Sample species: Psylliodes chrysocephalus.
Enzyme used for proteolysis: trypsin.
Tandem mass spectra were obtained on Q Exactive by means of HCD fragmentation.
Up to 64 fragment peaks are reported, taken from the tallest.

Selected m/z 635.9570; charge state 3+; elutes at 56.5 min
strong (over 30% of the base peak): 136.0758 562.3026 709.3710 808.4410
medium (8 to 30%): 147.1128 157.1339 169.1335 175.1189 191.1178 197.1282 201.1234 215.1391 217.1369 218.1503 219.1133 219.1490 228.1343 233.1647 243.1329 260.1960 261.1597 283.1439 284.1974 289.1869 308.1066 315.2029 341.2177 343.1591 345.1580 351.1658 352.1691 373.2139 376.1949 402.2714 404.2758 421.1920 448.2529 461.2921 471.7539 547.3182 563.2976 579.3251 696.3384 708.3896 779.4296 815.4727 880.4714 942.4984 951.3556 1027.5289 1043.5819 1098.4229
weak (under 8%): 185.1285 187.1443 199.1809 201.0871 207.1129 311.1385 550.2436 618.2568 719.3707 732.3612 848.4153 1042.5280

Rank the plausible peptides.
MNKEDMDSFVFC(cam)LAAK - confident, 99%

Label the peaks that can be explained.
147.1128 y(1), 201.1234 y(2)-17, 218.1503 y(2), 289.1869 y(3), 345.1580 internal C(cam)LA, 402.2714 y(4), 421.1920 internal FC(cam)L, 562.3026 y(5), 618.2568 b(5), 709.3710 y(6), 808.4410 y(7), 951.3556 b(8), 1098.4229 b(9)

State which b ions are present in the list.
b5, b8 and b9.

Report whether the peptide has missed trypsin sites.
Number missed: 1, directly after K3.